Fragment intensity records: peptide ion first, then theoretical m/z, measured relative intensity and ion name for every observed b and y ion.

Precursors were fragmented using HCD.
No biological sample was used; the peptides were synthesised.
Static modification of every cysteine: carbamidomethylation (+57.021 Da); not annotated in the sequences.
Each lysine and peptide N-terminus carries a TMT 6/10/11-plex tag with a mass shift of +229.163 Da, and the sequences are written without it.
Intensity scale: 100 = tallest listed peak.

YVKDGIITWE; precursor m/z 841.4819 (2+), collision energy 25
334.140 13 "y(2)"
393.234 7 "b(1)"
435.187 11 "y(3)"
492.302 6 "b(2)"
511.308 2 "b(5)^2+"
548.271 3 "y(4)"
567.850 32 "b(6)^2+"
624.392 87 "b(7)^2+"
674.916 100 "b(8)^2+"
718.377 8 "y(6)"
767.955 65 "b(9)^2+"
849.560 2 "b(3)"
964.587 15 "b(4)"
1134.692 6 "b(6)"
1190.662 2 "y(8)"
1247.776 8 "b(7)"
1289.730 1 "y(9)"
1348.824 3 "b(8)"

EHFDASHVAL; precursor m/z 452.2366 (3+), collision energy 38
132.102 28 "y(1)"
203.139 22 "y(2)"
248.639 20 "b(2)^2+"
322.174 7 "b(3)^2+"
359.213 57 "b(1)"
379.687 100 "b(4)^2+"
415.206 52 "b(5)^2+"
439.266 2 "y(4)"
458.722 35 "b(6)^2+"
496.272 71 "b(2)"
527.251 10 "b(7)^2+"
643.340 9 "b(3)"
758.367 31 "b(4)"
829.404 25 "b(5)"
916.436 40 "b(6)"

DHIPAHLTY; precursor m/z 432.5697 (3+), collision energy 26
182.081 8 "y(1)"
241.632 11 "b(2)^2+"
283.129 7 "y(2)"
298.174 3 "b(3)^2+"
345.197 9 "b(1)"
351.184 6 "y(6)^2+"
382.219 2 "b(5)^2+"
450.748 23 "b(6)^2+"
482.256 100 "b(2)"
507.290 4 "b(7)^2+"
533.272 5 "y(4)"
557.814 1 "b(8)^2+"
595.340 15 "b(3)"
604.309 1 "y(5)"
701.362 26 "y(6)"
763.430 9 "b(5)"

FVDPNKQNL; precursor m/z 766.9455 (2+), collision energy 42
377.239 56 "b(1)"
476.307 21 "b(2)"
580.347 3 "b(6)^2+"
591.334 100 "b(3)"
644.377 4 "b(7)^2+"
701.398 3 "b(8)^2+"
731.461 9 "y(4)"
802.430 4 "b(5)"
845.504 5 "y(5)"
942.557 36 "y(6)"
1057.584 3 "y(7)"
1156.652 2 "y(8)"